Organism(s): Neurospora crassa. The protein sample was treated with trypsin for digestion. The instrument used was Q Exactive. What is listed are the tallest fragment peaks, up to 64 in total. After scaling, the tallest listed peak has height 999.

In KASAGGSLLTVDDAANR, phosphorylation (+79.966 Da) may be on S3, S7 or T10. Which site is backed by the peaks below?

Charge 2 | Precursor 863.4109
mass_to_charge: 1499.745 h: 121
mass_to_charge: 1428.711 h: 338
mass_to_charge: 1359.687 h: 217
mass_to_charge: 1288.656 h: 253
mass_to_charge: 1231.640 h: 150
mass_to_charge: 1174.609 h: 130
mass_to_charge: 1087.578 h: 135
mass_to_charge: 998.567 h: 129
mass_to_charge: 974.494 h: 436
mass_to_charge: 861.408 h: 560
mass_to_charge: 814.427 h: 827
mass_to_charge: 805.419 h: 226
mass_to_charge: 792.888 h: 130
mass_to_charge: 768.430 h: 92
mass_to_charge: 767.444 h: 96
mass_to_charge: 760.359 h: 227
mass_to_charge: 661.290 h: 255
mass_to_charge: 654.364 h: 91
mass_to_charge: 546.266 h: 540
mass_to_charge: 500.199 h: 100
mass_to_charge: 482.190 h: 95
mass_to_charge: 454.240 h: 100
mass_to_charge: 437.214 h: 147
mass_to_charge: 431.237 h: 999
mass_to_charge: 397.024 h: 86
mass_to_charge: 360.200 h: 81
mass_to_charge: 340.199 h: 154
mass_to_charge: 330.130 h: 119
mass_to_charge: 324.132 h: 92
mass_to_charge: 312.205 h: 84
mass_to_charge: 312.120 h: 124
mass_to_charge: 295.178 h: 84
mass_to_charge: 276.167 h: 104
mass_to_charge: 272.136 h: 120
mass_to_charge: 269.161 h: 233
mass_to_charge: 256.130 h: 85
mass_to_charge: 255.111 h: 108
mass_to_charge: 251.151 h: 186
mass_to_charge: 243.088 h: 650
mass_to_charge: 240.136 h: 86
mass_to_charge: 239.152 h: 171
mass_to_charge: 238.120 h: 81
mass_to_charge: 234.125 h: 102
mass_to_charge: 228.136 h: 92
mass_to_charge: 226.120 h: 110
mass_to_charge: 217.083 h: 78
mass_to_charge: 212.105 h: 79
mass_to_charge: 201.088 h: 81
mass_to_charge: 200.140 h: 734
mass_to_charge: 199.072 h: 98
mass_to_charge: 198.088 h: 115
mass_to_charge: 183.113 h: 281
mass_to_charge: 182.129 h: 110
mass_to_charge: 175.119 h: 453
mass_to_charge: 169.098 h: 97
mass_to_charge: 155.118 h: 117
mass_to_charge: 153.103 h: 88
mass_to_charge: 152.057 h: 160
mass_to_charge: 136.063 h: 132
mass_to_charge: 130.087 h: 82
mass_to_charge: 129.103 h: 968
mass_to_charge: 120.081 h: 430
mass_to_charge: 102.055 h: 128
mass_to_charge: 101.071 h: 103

The location is S3: KAS(ph)AGGSLLTVDDAANR. Supporting ion data: y12 at 1231.640, y13 at 1288.656 and y14 at 1359.687. Fit: S3, not S7. Looking at y8 at 861.408, y9 at 974.494 and y13 at 1288.656, the match is with S3, not with T10.

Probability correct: 0.99
Annotated peaks:
  175.119 y1
  182.129 b2-H2O
  183.113 b2-NH3
  200.140 b2
  269.161 b3-H3PO4
  272.136 y2-NH3
  330.130 internal VDD
  340.199 b4-H3PO4
  360.200 y3
  431.237 y4
  454.240 b6-H3PO4
  546.266 y5
  654.364 b8-H3PO4
  661.290 y6
  760.359 y7
  767.444 b9-H3PO4
  814.427 parent-H3PO4^2+
  861.408 y8
  974.494 y9
  1087.578 y10
  1174.609 y11
  1231.640 y12
  1288.656 y13
  1359.687 y14
  1428.711 y15-H3PO4
  1499.745 y16-H3PO4